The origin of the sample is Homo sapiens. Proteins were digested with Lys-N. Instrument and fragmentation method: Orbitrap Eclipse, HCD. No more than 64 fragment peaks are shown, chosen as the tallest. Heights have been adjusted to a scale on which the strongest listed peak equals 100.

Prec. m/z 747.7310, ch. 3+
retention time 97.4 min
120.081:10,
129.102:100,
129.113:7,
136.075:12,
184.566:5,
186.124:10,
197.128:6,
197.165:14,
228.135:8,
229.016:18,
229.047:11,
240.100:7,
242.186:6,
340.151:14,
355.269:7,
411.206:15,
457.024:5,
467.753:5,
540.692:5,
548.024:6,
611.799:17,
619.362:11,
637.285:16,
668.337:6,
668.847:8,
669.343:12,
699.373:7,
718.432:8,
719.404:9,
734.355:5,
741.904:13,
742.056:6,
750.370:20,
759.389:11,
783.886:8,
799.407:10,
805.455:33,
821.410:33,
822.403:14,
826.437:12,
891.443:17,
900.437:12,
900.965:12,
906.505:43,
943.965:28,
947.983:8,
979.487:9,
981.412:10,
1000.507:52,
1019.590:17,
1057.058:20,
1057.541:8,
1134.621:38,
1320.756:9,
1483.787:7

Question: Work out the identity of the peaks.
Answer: 1000.507 = y18^2, 906.505 = y8, 1134.621 = y10, 805.455 = y7, 943.965 = y17^2, 1057.058 = y19^2, 611.799 = b11^2, 1019.590 = y9, 891.443 = y16-18^2, 741.904 = y13^2, 136.075 = imm Y, 900.437 = y16^2, 619.362 = y5, 759.389 = b7, 799.407 = y14^2, 186.124 = int(GK), 979.487 = b9, 718.432 = y6, 129.113 = imm R, 355.269 = b3, 668.337 = b12^2, 742.056 = precursor-17^3, 242.186 = b2

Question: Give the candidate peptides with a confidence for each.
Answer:
- KILSSDDYGKDLTSVMRLLS | 99%

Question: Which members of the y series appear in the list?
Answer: y5, y6, y7, y8, y9, y10, y13, y14, y16, y17, y18 and y19.

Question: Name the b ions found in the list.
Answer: b2, b3, b7, b9, b11 and b12.